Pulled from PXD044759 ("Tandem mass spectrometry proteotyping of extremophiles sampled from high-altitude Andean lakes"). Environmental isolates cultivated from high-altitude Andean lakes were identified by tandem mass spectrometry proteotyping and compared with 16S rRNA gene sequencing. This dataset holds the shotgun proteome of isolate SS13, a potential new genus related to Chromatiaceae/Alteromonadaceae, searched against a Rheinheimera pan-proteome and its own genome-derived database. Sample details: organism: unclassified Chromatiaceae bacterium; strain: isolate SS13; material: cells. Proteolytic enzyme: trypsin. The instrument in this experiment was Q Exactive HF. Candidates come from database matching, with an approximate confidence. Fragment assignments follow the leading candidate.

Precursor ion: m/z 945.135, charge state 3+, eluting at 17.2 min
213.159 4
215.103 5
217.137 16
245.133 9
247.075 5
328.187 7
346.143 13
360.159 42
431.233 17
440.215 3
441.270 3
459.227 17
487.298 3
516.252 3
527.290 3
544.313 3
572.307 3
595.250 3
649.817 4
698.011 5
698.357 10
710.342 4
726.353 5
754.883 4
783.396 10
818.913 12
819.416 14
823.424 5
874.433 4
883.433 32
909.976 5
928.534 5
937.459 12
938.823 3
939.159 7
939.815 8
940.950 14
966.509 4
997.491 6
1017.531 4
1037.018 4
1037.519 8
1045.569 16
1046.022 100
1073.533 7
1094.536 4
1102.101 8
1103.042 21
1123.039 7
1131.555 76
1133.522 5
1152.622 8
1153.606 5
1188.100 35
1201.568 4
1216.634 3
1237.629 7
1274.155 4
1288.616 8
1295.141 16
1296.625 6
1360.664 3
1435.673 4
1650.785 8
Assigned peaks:
y(10)^2 649.817
y(12)^2 +PI 754.883
y(13)^2 +G 783.396
y(14)^2 +A 818.913
y(15)^2 +E 883.433
y(16)^2 +D 940.950
y(17)^2 +I 997.491
y(18)^2 +P 1046.022
y(19)^2 +N 1103.042
y(20)^2 +G 1131.555
y(21)^2 +L 1188.100
y(22)^2 +V 1237.629
y(23)^2 +D 1295.141
y(24)^2 +M 1360.664
b(2) +IM 245.133
b(3) +D 360.159
b(4) +V 459.227
b(5) +L 572.307
y(15)-H2O^2 874.433
y(18)-H2O^2 1037.018
y(18)-NH3^2 1037.519
y(20)-NH3^2 1123.039
b(7)-NH3 726.353
a(2) 217.137
a(4) 431.233
a(5) 544.313
internal VL 213.159
internal DV 215.103
internal MD 247.075
internal DVL 328.187
internal MDV 346.143
internal NPID 440.215
y(14)^2+i 819.416
Top hit: IMDVLGNPIDEAGPIGEEERWSIHR, probability 0.99
PTMs: none; Molecular formula: C123H193N35O40S; Monoisotopic mass: 2832.3865 Da; Matched intensity: 75%; Bond coverage: 14 of 24; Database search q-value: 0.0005; Residues whose order the peaks leave open: P14-I15, G16-R25